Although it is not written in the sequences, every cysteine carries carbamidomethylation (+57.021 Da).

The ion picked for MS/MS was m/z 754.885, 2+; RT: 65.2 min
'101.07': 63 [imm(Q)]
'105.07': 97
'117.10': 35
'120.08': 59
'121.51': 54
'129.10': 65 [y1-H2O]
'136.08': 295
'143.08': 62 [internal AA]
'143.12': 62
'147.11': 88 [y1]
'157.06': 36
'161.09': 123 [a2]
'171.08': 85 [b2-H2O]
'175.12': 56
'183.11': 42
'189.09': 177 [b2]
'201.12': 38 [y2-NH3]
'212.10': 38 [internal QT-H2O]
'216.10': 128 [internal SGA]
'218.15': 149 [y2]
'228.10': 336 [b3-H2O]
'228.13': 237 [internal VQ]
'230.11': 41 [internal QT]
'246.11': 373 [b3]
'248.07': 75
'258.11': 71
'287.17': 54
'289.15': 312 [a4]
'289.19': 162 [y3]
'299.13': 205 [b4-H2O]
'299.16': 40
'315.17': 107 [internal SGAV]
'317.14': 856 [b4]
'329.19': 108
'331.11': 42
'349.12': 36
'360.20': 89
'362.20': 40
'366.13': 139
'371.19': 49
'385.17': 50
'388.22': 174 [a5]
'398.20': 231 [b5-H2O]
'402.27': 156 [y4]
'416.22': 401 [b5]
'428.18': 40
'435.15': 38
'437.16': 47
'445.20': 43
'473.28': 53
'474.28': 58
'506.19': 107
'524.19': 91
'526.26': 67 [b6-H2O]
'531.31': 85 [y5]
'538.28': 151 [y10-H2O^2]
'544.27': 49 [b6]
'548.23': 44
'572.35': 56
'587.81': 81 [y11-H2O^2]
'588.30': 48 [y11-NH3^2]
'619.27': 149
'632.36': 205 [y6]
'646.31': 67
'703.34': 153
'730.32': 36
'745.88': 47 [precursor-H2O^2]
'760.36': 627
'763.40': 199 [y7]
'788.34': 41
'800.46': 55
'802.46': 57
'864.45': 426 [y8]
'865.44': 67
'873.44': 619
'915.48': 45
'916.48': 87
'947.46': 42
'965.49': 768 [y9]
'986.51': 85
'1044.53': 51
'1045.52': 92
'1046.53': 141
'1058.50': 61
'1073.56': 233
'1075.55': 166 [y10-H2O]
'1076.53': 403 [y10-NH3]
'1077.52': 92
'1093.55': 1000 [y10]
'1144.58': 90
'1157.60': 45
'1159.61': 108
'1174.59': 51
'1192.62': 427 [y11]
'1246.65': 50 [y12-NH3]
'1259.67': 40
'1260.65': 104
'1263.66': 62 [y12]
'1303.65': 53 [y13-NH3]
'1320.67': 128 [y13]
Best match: TSGAVQTTMTELAAK 0.99
PTMs: none
Intensity explained: 63%
Bonds covered: 13 of 14
Protein's organism: Marchantia polymorpha
Stretches of unproven order: T1-S2
Another precursor seems to contribute: SDYASIIGGTESPGR, 2+, precursor 755.36. Ions: 175.12 (y1); 329.19 (y3); 366.13 (b3); 437.16 (b4); 524.19 (b5); 646.31 (y6); 703.34 (y7); 760.36 (y8); 873.44 (y9); 1073.56 (y11)

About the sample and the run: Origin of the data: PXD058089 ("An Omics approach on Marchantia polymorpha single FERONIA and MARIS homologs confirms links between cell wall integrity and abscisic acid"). The sample is from Marchantia polymorpha. Recorded for this sample: run type: fraction series; material: thallus with rhizoids; pooled conditions: Tak-1, Tak-2, Mpfer-1, Mpmri-1; extract: strong cation exchange fractionation; fraction: SCX fraction 5. Peptides were produced with trypsin as the protease. The peptide ions were fragmented by HCD; the mass spectrometer was Q Exactive Plus.